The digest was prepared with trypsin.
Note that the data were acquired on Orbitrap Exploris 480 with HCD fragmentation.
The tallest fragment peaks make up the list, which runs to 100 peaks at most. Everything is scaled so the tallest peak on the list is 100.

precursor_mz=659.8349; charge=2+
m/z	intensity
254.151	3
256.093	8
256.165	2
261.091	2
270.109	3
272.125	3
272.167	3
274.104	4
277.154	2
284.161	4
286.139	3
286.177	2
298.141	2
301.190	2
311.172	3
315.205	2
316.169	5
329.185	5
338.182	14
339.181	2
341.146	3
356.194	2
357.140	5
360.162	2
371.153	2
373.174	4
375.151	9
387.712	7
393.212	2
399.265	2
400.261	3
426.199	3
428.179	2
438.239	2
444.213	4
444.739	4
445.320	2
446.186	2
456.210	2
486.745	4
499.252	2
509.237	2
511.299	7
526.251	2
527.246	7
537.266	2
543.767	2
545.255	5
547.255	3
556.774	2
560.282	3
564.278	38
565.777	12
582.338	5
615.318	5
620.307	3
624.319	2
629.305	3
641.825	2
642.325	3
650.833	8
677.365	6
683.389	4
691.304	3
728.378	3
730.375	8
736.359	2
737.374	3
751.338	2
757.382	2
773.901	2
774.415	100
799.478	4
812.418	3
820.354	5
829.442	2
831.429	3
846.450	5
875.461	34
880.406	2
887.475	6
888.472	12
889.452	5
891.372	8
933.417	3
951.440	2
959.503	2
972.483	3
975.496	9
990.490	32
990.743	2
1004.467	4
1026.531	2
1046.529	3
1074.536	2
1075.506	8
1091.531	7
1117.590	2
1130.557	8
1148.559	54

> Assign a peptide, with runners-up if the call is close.
AVGTDTPLPEYR (prob. 0.99)

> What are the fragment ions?
774.42: y6
1148.56: y10
564.28: y4
875.46: y7
990.49: y8
338.18: y2
565.78: y10-H2O++
375.15: int GTDT
1130.56: y10-H2O
256.09: int GTD-H2O
650.83: parent-H2O++
387.71: y6++
527.25: b6-H2O
1091.53: y9
677.37: y5
545.26: b6
329.19: b4
615.32: y11-H2O++
274.10: int GTD
444.21: b5
373.17: int VGTD
486.75: y8-H2O++
972.48: y8-H2O
547.26: y4-NH3
311.17: b4-H2O
426.20: b5-H2O
737.37: b8-H2O
537.27: y9-H2O++
757.38: y6-NH3
438.24: y7++
624.32: y11++
301.19: a4

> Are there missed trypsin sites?
No missed sites.

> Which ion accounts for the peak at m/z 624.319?
That peak, m/z 624.319, is y11++: the last 11 residues (VGTDTPLPEYR), charge 2+.

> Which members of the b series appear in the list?
b4, b5 and b6.